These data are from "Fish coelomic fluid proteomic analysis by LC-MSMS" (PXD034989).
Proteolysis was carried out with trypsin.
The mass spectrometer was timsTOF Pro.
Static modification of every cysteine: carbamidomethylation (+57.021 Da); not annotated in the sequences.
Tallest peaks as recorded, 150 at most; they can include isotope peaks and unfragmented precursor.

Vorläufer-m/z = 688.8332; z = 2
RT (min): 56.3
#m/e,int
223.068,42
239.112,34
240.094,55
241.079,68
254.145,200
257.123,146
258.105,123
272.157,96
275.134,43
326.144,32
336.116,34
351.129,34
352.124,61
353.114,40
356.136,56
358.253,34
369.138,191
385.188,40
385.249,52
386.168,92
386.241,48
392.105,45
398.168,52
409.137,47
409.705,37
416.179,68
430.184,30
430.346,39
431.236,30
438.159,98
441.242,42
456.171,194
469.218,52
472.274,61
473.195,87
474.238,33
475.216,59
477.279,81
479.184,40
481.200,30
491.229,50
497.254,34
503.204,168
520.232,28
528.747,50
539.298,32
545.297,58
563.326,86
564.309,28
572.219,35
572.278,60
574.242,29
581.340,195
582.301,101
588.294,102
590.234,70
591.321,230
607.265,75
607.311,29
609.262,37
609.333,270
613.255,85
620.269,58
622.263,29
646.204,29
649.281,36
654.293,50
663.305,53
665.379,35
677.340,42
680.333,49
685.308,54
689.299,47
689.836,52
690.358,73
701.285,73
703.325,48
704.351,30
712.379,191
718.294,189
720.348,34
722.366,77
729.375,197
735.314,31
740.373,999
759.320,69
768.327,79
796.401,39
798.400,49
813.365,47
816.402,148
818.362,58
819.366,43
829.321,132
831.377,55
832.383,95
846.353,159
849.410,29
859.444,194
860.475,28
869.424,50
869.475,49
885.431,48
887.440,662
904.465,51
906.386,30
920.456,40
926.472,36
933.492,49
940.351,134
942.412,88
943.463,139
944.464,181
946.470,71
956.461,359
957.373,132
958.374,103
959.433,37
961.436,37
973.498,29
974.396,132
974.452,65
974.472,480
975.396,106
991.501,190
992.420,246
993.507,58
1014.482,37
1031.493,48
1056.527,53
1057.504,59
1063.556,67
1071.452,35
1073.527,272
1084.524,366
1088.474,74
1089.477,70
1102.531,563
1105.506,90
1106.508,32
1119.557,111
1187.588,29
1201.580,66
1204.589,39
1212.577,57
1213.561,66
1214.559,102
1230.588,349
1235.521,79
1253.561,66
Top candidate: ASLISHMFSQQQ
Confidence: 99%
PTMs: none
Molecular formula: C59H93N17O19S
Calculated monoisotopic mass: 1375.6554 Da
Matched intensity: 47%
Bond coverage: 9 of 11
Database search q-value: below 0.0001
Residues whose order the peaks leave open: A1-L3
Fragment assignments: 254.145 b3-H2O+ | 257.123 y2-H2O+ | 258.105 y2-NH3+ | 272.157 b3+ | 275.134 y2+ | 356.136 internal SHM | 386.168 y3-NH3+ | 469.218 internal ISHM | 472.274 b5+ | 473.195 y4-NH3+ | 503.204 internal SHMF | 581.340 a6+ | 591.321 b6-H2O+ | 609.333 b6+ | 620.269 y5-NH3+ | 712.379 a7+ | 722.366 b7-H2O+ | 740.373 b7+ | 768.327 y6+ | 859.444 a8+ | 869.424 b8-H2O+ | 887.440 b8+ | 956.461 b9-H2O+ | 974.472 b9+ | 992.420 y8+ | 1084.524 b10-H2O+ | 1088.474 y9-NH3+ | 1089.477 y9-NH3+ M+1 | 1102.531 b10+ | 1105.506 y9+ | 1106.508 y9+ M+1 | 1212.577 b11-H2O+ | 1213.561 b11-NH3+ | 1230.588 b11+